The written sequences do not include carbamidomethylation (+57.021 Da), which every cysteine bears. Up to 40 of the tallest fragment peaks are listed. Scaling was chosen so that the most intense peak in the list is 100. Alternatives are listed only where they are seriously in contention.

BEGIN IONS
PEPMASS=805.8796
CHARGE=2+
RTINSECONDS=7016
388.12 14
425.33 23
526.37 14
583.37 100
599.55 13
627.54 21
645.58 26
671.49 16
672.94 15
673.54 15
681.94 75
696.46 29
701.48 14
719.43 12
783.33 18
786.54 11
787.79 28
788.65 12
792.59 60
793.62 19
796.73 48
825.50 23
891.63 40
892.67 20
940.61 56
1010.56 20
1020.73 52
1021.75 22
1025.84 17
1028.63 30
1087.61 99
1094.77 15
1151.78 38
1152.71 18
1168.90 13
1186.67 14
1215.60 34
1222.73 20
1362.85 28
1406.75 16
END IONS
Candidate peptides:
#1 TFFQFDELGTSYR | near certain, 99%
Modifications: none; Matched intensity: 56%; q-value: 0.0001; Precursor neutral mass: 1609.745 Da; Residues whose order the peaks leave open: T1-F2, S11-R13
Fragment assignments: 583.37 -> y5, 1087.61 -> y9, 681.94 -> y11++, 940.61 -> y8, 796.73 -> precursor-H2O++, 1215.60 -> y10, 1028.63 -> b8, 696.46 -> y6, 1362.85 -> y11, 425.33 -> y3, 825.50 -> y7, 1010.56 -> b8-H2O, 671.49 -> b5, 672.94 -> y11-H2O++, 526.37 -> y4, 1186.67 -> b10, 599.55 -> y10-H2O++, 786.54 -> b6

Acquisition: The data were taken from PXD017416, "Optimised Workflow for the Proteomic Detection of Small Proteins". The sample was sourced from Bacillus subtilis subsp. subtilis str. 168. The sample: strain: 168 trp+; material: cells; extract: trypsin digest; method: LTQ Orbitrap Elite, CID. The protein sample was treated with trypsin for digestion. These are CID spectra. Fragments were measured at unit resolution, so match them within 0.5 m/z.